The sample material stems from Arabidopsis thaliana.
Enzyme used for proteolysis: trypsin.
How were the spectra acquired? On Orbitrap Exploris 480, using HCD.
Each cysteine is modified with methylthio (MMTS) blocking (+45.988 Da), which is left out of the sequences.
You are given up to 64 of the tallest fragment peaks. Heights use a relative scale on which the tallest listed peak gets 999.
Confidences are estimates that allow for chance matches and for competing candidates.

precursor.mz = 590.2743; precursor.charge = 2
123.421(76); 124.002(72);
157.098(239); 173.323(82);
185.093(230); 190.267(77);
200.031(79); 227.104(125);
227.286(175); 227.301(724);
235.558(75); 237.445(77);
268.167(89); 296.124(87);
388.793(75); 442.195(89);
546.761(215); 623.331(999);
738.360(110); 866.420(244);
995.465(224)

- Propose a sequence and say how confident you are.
  SPEQDPFFGR (99%)

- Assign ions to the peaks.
  623.331,y(5)
866.420,y(7)
157.098,a(2)
185.093,b(2)
995.465,y(8)
546.761,y(9)²⁺
227.104,int PE
738.360,y(6)
442.195,b(4)
296.124,b(3)-H2O

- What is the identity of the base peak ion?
  m/z 623.331 corresponds to y(5), i.e. the last 5 residues (PFFGR), charge 1+.

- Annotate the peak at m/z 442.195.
  Peak m/z 442.195 -> b(4): the first 4 residues (SPEQ), charge 1+.

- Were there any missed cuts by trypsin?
  No missed cleavages.